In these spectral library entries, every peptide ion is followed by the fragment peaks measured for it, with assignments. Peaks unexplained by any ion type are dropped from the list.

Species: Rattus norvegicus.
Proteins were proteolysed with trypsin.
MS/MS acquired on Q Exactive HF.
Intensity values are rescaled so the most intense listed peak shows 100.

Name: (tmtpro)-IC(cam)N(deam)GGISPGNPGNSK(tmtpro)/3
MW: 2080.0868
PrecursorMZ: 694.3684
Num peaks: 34
155.082 11 internal PG
185.092 3 internal SP
224.103 4 internal SPG-H2O
242.114 4 internal SPG
269.125 24 internal PGN
305.215 16 tag ion
356.157 5 internal SPGN
390.304 3 a1+
418.299 14 b1+
451.320 32 y1+
452.250 5 y6-NH3++
538.352 17 y2+
578.332 8 b2+
652.396 13 y3+
692.392 3 y4-NH3+
709.417 19 y4+
750.378 6 b4+
789.385 6 b5-H2O+
789.443 11 y5-NH3+
806.469 69 y5+
807.398 55 b5+
892.487 14 a6+
902.473 5 b6-H2O+
920.480 31 b6+
977.540 2 y7+
979.522 5 a7+
989.504 15 b7-H2O+
1007.515 30 b7+
1057.563 2 y8-NH3+
1074.588 11 y8+
1144.590 6 y9-NH3+
1161.614 100 y9+
1274.704 2 y10+
1275.630 8 b10+
Match confidence: firm, 98%

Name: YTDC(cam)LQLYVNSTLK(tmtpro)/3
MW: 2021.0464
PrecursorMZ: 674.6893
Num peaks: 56
136.076 86 imm(Y)
161.092 2 internal ST-CO
171.077 2 internal ST-H2O
174.088 3 internal NS-CO
184.072 4 internal NS-H2O
189.087 2 internal ST
202.082 5 internal NS
214.119 6 internal VN
214.156 2 internal LQ-CO
235.144 8 internal YV-CO
237.124 10 a2+
242.150 7 internal LQ
247.108 2 b2-H2O+
248.070 1 internal DC(cam)-CO
249.160 5 internal LY-CO
263.139 5 internal YV
265.118 7 b2+
276.065 8 internal DC(cam)
277.155 6 internal LY
305.215 5 tag ion
355.235 3 internal LQL
362.135 4 b3-H2O+
377.113 5 internal TDC(cam)
377.183 3 internal YVN
380.146 4 b3+
389.149 4 internal DC(cam)L
402.181 8 internal C(cam)LQ
405.214 5 internal QLY
451.320 100 y1+
490.197 4 internal TDC(cam)L
512.182 2 a4+
515.265 2 internal C(cam)LQL
517.207 5 internal DC(cam)LQ
540.176 6 b4+
564.405 70 y2+
625.265 4 a5+
635.250 3 b5-H2O+
647.443 3 y3-H2O+
653.261 8 b5+
665.453 23 y3+
734.474 4 y4-H2O+
752.484 18 y4+
753.326 1 a6+
763.309 3 b6-H2O+
764.296 3 b6-NH3+
781.319 20 b6+
848.514 3 y5-H2O+
849.501 7 y5-NH3+
866.528 17 y5+
876.389 9 b7-H2O+
894.403 22 b7+
948.571 2 y6-NH3+
965.596 3 y6+
1029.473 1 a8+
1039.452 4 b8-H2O+
1057.467 7 b8+
Match confidence: firm, 99%

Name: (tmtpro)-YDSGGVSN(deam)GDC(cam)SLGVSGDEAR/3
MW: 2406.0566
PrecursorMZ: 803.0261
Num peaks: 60
145.061 1 internal SG
158.092 2 y1-NH3+
173.056 4 internal N(deam)G
175.071 2 internal DS-CO
175.119 10 y1+
187.108 2 internal VS
203.066 5 internal DS
229.130 2 y2-NH3+
242.077 2 internal DSG-H2O
244.129 2 internal GVS
246.156 12 y2+
248.070 2 internal C(cam)S
260.088 6 internal DSG
288.083 4 internal N(deam)GD
305.215 4 tag ion
333.087 2 internal GDC(cam)
357.188 1 y3-H2O+
375.115 12 internal SN(deam)GD
375.199 15 y3+
389.131 1 internal SGDE
468.278 7 b1+
490.226 2 y4+
547.247 15 y5+
583.305 15 b2+
617.251 2 y6-NH3+
634.279 58 y6+
652.326 5 b3-H2O+
670.337 8 b3+
709.348 7 b4-H2O+
727.359 15 b4+
733.348 19 y7+
756.385 3 a5+
766.369 4 b5-H2O+
772.360 3 y8-H2O+
773.343 3 y8-NH3+
784.380 90 b5+
790.369 100 y8+
855.454 20 a6+
865.436 2 b6-H2O+
883.448 74 b6+
903.453 26 y9+
942.485 2 a7+
952.470 7 b7-H2O+
970.480 24 b7+
990.486 26 y10+
1067.497 3 b8-H2O+
1085.508 16 b8+
1124.519 3 b9-H2O+
1142.531 6 b9+
1150.517 15 y11+
1239.545 8 b10-H2O+
1257.557 19 b10+
1265.542 4 y12+
1322.566 9 y13+
1417.589 2 b11+
1437.592 5 y14+
1486.608 7 b12-H2O+
1504.618 2 b12+
1506.612 2 y15-H2O+
1524.625 6 y15+
Match confidence: firm, 99%

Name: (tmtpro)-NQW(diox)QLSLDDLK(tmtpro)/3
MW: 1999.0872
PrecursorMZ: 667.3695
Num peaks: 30
159.092 25 imm(W)
173.128 18 internal LS-CO
183.113 4 internal LS-H2O
201.123 15 internal LS
229.118 4 internal LD
305.215 18 tag ion
316.151 4 internal SLD
344.145 5 internal LDD
347.136 6 internal QW(diox)
419.258 21 b1+
431.177 4 internal SLDD
451.320 100 y1+
519.321 4 a2+
530.290 8 b2-NH3+
547.316 52 b2+
564.403 39 y2+
679.431 29 y3+
737.390 8 a3+
765.385 61 b3+
794.458 49 y4+
865.448 16 a4+
893.444 63 b4+
907.543 14 y5+
976.565 4 y6-H2O+
978.533 6 a5+
994.575 18 y6+
1006.529 24 b5+
1075.547 21 b6-H2O+
1093.560 9 b6+
1107.661 4 y7+
Match confidence: good, 90%